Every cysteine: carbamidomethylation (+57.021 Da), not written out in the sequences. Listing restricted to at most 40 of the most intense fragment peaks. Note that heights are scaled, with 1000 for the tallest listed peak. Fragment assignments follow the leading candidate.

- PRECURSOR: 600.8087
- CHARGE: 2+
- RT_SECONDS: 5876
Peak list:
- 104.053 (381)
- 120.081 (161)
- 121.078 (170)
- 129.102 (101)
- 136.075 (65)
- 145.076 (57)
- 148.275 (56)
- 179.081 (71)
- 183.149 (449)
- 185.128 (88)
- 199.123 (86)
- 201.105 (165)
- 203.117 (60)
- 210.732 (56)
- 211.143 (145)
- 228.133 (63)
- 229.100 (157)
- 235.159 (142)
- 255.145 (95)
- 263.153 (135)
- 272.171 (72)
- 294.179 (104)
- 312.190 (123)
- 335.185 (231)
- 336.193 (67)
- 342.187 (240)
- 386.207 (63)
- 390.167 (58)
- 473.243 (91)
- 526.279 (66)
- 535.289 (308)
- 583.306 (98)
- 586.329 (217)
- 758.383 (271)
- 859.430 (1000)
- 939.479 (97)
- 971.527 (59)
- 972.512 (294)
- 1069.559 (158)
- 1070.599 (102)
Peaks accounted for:
- y2, 272.17
- y3, 386.21
- y4, 473.24
- y5, 586.33
- y7, 758.38
- y8, 859.43
- y9, 972.51
- y10, 1069.56
- y10++, 535.29
- b2, 229.10
- b3, 342.19
- y2-NH3, 255.15
- y10-H2O++, 526.28
- a2, 201.11
- int PI-CO, 183.15
- int PI, 211.14
- int PIT-H2O, 294.18
- int PIT, 312.19
- immonium M, 104.05
Best hit: MPITGDLSNPR, 99%
Mods: none | Chemical formula: C50H85N15O17S | Error: +5.0 ppm | Intensity explained: 69% | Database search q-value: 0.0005 | Protein's organism: Physcomitrium patens | Neutral mass: 1199.603 Da

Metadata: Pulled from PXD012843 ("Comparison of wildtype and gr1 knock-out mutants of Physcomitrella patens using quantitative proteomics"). The sample originates from Physcomitrium patens. The sample: material: protonema; treatment: high light; time: 1 h; mixed genotypes: wild type background (plastid roGFP2 sensor line) and gr1 knockout. Enzyme used for proteolysis: trypsin. Instrument: Q Exactive; fragmentation: HCD.